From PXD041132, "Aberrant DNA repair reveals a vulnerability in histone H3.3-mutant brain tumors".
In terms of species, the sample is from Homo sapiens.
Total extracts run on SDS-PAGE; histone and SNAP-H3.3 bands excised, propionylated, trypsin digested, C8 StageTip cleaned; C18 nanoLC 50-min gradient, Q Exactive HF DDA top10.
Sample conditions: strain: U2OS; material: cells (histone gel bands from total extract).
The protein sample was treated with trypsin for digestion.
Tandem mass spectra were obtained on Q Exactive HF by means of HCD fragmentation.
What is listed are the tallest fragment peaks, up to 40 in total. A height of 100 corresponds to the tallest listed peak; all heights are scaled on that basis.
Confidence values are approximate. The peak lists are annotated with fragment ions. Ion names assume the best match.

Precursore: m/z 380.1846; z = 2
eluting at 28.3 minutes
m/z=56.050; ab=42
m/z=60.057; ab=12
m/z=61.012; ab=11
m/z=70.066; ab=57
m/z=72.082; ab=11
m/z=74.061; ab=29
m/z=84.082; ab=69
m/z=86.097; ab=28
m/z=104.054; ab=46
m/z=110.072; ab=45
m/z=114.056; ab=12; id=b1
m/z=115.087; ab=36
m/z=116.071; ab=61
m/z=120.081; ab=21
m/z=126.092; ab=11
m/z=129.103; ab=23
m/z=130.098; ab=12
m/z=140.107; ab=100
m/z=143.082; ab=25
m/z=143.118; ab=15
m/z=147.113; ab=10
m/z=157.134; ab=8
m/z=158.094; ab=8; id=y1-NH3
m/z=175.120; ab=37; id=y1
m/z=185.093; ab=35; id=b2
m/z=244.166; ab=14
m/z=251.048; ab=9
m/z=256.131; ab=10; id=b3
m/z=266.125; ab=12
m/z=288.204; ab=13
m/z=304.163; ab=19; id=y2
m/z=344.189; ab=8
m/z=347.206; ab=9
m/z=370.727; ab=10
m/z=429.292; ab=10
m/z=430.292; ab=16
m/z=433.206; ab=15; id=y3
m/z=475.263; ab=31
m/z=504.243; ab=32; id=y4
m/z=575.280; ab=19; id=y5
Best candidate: [Acetyl]-AAAAEER
Confidence in the match: 0.99
Modified residues: acetylation on the N-terminus | Elemental formula: C30H50N10O13 | Cleavages seen: 6 of 6 | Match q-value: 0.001